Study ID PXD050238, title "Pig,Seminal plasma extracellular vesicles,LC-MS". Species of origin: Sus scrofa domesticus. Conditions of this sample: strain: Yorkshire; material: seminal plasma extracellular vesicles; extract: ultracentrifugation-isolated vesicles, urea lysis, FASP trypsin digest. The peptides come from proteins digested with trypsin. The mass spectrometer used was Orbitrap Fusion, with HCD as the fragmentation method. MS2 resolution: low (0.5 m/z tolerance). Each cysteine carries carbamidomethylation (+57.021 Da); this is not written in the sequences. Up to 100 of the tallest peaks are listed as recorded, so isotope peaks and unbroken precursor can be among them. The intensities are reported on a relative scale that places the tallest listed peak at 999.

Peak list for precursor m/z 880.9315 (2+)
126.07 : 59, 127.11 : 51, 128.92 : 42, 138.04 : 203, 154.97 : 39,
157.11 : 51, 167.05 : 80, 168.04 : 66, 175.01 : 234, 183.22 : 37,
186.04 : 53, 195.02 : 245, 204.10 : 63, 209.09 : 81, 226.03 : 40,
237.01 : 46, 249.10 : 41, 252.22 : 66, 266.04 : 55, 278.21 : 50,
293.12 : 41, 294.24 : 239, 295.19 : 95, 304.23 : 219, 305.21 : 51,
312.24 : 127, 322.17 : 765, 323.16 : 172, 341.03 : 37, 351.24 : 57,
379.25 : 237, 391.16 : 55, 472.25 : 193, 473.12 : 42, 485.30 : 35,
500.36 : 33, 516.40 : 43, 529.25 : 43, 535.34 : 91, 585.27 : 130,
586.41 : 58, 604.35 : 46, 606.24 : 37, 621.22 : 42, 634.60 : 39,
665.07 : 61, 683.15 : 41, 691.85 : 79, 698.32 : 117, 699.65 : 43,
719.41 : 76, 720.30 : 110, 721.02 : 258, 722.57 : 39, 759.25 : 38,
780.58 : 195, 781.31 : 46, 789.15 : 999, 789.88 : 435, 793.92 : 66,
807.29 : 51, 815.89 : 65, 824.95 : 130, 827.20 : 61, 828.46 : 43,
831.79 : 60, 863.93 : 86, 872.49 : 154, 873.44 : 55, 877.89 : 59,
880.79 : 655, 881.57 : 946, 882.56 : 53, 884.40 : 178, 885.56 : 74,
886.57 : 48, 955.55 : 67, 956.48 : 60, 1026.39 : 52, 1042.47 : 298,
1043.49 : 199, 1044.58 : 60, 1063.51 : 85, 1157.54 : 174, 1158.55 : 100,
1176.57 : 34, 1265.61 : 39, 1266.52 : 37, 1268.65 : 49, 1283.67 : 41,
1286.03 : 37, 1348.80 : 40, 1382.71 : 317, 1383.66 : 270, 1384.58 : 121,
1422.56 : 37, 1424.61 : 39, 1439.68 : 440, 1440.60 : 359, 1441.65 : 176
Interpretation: LAHGPQDSAGELLCHR (99%)
PTMs: only the fixed ones; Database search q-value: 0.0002; Precursor neutral mass: 1759.848 Da
Explained peaks: 167.05: b2-H2O, 175.01: y1, 294.24: a3, 304.23: b3-H2O, 312.24: y2, 322.17: b3, 351.24: a4, 379.25: b4, 472.25: y3, 473.12: y3 isotope, 585.27: y4, 604.35: b6, 691.85: y12^2+, 698.32: y5, 719.41: b7, 720.30: y13^2+, 789.15: y14^2+, 884.40: y7, 885.56: y7 isotope, 955.55: y8, 1042.47: y9, 1043.49: y9 isotope, 1063.51: b11, 1157.54: y10, 1176.57: b12, 1268.65: y11-NH3, 1382.71: y12, 1383.66: y12 isotope, 1422.56: y13-NH3, 1439.68: y13, 1440.60: y13 isotope